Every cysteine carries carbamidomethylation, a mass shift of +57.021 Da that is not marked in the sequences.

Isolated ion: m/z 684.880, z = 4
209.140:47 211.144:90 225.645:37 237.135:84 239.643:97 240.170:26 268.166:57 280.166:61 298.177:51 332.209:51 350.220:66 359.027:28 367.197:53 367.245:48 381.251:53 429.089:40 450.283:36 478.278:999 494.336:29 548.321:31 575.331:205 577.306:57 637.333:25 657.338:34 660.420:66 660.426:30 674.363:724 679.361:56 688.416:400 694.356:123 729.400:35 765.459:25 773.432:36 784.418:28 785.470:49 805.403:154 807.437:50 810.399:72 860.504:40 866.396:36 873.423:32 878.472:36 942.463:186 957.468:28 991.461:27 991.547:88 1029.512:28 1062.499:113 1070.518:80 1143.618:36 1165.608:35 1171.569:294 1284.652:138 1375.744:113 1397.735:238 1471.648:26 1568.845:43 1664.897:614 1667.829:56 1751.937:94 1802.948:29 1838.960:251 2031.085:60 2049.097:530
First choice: HVLQPLPLSSPGILITQHMPPGFTR - near certain, 99%
Modified residues: none
Theoretical neutral mass: 2735.4945 Da
Matched intensity: 80%
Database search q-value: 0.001
Order taken from the database: H1-V2, G12-I13, P21-R25
What each peak is:
a(2)	209.14
int(PL)	211.14
b(2)	237.14
b(4) 2+	239.64
int(PGI)	268.17
int(PLS-H2O)	280.17
int(PLS)	298.18
b(3)-H2O	332.21
b(3)	350.22
int(PGIL)	381.25
a(4)	450.28
b(4)	478.28
int(PGILI)	494.34
b(5)	575.33
y(5)	577.31
y(6)-NH3	657.34
a(6)	660.42
y(6)	674.36
b(6)	688.42
y(14) 2+	784.42
b(7)	785.47
y(7)	805.40
y(8)	942.46
y(9)	1070.52
y(10)	1171.57
y(11)	1284.65
y(12)	1397.74
y(15)	1664.90
y(16)	1751.94
y(17)	1838.96
y(19)-H2O	2031.09
y(19)	2049.10

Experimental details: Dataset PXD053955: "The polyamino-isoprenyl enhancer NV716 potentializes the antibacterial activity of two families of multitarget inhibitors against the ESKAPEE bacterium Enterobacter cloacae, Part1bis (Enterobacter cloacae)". Derived from Enterobacter cloacae. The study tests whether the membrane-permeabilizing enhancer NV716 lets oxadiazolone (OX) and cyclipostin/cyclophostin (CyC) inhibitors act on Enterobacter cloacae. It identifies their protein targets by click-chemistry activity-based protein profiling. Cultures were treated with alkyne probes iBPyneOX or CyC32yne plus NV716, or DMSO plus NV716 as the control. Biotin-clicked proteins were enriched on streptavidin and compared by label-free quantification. Digestion protease: trypsin. Spectra from Q Exactive Plus. Multiply charged fragments may be listed at their singly charged m/z, since the data were charge-deconvoluted.